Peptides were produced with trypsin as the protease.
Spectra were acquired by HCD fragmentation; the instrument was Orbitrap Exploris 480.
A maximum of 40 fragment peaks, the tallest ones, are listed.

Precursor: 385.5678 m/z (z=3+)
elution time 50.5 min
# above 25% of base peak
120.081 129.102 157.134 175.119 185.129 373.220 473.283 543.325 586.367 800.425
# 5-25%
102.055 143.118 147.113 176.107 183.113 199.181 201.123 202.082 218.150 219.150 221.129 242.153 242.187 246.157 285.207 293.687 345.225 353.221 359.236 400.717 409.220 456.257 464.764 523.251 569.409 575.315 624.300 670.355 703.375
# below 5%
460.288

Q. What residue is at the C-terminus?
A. R, arginine.

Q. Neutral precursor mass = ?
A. A neutral mass of 1153.682 Da follows from (m/z − 1.00728) × 3.

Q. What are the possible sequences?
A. LLKPQDTLAR
Est. probability: 0.99

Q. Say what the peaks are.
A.
  175.119 y1
  199.181 a2
  218.150 b4-17^2+
  246.157 y2
  359.236 y3
  400.717 y7^2+
  460.288 y4
  464.764 y8^2+
  575.315 y5
  703.375 y6
  800.425 y7